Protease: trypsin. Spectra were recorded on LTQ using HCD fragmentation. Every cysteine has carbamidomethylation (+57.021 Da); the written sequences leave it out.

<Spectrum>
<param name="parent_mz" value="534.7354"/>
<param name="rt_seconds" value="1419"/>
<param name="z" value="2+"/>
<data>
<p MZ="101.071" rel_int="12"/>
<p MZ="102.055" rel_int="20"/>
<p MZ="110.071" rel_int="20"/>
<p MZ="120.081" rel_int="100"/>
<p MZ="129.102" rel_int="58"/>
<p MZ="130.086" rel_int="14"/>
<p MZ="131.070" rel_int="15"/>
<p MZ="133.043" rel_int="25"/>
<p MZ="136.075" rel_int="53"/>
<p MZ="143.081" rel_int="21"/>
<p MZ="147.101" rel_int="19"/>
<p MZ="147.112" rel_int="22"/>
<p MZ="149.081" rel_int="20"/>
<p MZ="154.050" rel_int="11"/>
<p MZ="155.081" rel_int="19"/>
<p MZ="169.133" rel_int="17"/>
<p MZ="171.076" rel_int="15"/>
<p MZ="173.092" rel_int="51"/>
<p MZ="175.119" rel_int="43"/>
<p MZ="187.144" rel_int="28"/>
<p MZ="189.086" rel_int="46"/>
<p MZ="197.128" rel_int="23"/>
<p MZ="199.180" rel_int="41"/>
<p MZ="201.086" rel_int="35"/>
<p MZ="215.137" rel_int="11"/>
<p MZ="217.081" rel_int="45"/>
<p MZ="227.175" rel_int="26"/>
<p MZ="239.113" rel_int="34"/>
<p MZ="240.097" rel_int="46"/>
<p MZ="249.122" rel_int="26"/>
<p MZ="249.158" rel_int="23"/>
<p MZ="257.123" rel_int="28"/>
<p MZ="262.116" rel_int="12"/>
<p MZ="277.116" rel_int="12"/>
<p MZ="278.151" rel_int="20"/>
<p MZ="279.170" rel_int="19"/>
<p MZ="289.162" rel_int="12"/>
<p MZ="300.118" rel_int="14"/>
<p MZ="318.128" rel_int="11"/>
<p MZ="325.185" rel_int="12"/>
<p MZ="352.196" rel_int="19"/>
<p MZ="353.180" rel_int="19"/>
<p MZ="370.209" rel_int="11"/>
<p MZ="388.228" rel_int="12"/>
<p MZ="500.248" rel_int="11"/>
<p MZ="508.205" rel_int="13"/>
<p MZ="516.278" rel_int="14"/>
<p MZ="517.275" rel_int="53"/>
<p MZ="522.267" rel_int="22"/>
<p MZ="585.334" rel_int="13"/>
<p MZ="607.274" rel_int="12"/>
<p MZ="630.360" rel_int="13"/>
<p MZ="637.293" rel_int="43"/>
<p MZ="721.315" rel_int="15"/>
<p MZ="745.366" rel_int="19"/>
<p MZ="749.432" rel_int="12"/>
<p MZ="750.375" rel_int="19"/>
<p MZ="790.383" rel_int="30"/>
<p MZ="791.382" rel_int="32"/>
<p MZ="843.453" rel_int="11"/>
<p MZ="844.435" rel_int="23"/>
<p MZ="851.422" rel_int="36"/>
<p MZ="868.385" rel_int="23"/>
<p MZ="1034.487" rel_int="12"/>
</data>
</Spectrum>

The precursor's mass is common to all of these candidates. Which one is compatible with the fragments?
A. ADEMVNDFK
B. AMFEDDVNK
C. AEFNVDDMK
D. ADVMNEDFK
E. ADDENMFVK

Answer: C
b and y ions matched in the spectrum: 1 for A, 1 for B, 7 for C, 1 for D and 1 for E.

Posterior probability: 99%
Annotation:
| m/z | ion |
|---|---|
| 102.055 | immonium E |
| 120.081 | immonium F |
| 129.102 | y1-H2O |
| 130.086 | y1-NH3 |
| 147.112 | y1 |
| 173.092 | a2 |
| 201.086 | b2 |
| 278.151 | y2 |
| 508.205 | y4 |
| 607.274 | y5 |
| 721.315 | y6 |
| 868.385 | y7 |